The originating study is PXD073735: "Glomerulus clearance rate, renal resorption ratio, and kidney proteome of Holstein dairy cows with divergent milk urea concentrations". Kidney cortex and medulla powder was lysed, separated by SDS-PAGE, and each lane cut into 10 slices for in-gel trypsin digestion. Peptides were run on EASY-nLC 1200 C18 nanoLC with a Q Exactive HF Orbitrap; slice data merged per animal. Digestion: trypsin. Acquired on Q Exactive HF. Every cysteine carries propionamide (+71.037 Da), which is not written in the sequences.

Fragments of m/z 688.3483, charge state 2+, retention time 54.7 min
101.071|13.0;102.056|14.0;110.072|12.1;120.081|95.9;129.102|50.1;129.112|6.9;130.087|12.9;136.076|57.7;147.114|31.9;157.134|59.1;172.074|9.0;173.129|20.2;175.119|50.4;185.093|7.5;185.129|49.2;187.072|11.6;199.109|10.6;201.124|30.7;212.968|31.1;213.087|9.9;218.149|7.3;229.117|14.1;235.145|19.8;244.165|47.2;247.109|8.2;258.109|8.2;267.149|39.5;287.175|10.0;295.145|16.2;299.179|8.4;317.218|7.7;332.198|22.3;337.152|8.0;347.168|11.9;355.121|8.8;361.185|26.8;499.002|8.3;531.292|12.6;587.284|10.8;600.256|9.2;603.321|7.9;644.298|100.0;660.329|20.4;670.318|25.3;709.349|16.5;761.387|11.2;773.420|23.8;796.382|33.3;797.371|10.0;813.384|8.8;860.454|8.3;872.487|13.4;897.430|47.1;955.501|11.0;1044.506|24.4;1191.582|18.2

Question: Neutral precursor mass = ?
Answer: 1374.682 Da, i.e. (m/z − 1.00728) × 2.

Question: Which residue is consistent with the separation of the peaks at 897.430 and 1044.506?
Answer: A difference of 147.076 is observed; it matches phenylalanine (F), residue mass 147.068.

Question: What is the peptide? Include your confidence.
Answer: AIFFTSGTSGYPK (confidence 99%)

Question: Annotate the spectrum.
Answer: 120.081 immonium F | 129.102 y1-H2O | 130.087 y1-NH3 | 136.076 immonium Y | 147.114 y1 | 157.134 a2 | 185.129 b2 | 244.165 y2 | 267.149 int(FF-CO) | 295.145 int(FF) | 332.198 b3 | 587.284 y11-H2O++ | 709.349 y7 | 796.382 y8 | 897.430 y9 | 1044.506 y10 | 1191.582 y11